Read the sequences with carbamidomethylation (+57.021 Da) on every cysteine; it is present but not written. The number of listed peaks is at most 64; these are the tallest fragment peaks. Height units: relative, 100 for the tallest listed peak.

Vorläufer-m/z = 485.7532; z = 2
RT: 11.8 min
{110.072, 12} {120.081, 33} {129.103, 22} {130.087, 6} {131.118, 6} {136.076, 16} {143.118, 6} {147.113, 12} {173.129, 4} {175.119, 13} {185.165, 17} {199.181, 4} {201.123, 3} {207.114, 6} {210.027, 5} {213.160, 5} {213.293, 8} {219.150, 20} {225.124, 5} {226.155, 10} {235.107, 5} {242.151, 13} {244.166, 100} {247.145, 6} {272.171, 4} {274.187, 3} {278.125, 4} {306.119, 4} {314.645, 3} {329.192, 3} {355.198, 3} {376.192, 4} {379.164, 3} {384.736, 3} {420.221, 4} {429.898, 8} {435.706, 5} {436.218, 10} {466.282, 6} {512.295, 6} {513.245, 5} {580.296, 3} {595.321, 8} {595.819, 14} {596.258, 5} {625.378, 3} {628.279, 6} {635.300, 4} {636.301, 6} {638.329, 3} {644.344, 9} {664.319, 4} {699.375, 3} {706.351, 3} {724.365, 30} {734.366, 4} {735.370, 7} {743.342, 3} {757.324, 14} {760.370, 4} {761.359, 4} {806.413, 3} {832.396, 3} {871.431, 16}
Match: VFEEYRK
Conf.: 0.99
PTMs: none
Intensity explained: 34%
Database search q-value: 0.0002
From protein: Annexin (anxa5b, Q803A1)
Organism: Danio rerio
Interpreted peaks: 120.081 -> immonium F | 129.103 -> y1-H2O | 130.087 -> y1-NH3 | 136.076 -> immonium Y | 147.113 -> y1 | 219.150 -> a2 | 247.145 -> b2 | 376.192 -> b3 | 436.218 -> y6++ | 466.282 -> y3 | 595.321 -> y4 | 706.351 -> y5-H2O | 724.365 -> y5 | 871.431 -> y6

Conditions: The sample analysed here came from Danio rerio. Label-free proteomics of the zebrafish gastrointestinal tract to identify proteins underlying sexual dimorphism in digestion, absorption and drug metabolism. Conditions of this sample: material: gastrointestinal tract. The protease here was trypsin. Instrument: Q Exactive HF, HCD.